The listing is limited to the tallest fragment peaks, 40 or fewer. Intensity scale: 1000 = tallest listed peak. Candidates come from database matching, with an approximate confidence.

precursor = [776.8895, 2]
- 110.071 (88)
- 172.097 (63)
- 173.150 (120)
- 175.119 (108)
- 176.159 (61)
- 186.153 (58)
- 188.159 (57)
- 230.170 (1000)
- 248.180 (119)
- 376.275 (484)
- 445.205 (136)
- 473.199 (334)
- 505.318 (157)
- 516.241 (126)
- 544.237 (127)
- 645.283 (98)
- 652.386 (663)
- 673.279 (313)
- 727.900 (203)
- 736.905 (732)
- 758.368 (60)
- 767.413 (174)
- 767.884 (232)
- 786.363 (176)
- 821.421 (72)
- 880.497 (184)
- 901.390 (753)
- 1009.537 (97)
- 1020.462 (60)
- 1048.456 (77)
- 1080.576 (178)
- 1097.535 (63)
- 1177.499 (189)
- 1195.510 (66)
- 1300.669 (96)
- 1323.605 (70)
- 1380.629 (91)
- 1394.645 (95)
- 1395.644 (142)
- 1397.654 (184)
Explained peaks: y1 376.275, y2 505.318, y3 652.386, y4 767.413, y5 880.497, y6 1009.537, y7 1080.576, b1 473.199, b2 544.237, b3 673.279, b4 786.363, b5 901.390, b6 1048.456, b7 1177.499, a1 445.205, a2 516.241, a3 645.283, a4 758.368, a6 1020.462, parent-H3PO4 2+ 727.900, parent-H2O 2+ 767.884, cleaved tag 230.170
Ranking:
* [TMT6plex]-Y[Phospho]AELDFEK[TMT6plex] [99%]
Formula: C63[13C]8H108N11[15N]2O23P
Calculated mass: 1551.7628 Da
Precursor error: +1.1 ppm
Share of listed intensity explained: 72%
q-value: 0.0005
Precursor neutral mass: 1551.764 Da

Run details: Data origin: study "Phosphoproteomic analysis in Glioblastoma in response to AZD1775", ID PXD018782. organism=Homo sapiens. Sample conditions: strain: patient-derived xenograft line GBM84; material: glioblastoma xenograft tumour tissue; health: glioblastoma; method: TMT10plex labelling. enzyme=trypsin. Precursor fragmentation: HCD.